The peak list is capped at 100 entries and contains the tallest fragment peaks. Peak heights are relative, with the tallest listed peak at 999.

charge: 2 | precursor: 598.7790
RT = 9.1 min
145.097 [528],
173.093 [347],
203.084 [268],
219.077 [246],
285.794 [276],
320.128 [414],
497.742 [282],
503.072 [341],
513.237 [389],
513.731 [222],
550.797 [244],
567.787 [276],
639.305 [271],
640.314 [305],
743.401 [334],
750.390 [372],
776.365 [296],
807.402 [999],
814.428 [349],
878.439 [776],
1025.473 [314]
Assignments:
y6	639.305
y7	776.365
y9++	497.742
b2	203.084
Sequence: MAAFHNGTGYK [90%]
Modifications: none | Formula: C53H77N15O15S | Error: -0.8 ppm | Cleavages seen: 3 of 10 | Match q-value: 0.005 | Species: Eubacterium maltosivorans | Precursor neutral mass: 1195.543 Da

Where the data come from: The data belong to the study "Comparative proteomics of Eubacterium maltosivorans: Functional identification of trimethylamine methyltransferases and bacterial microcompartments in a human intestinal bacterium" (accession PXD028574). The sample analysed here came from Eubacterium maltosivorans. Recorded for this sample: material: cells; medium: basal medium with 2.5 g/L peptone and 2.5 g/L yeast extract; time: late exponential phase. The protease used was trypsin. Fragmentation by HCD; spectra measured on Orbitrap Exploris 480.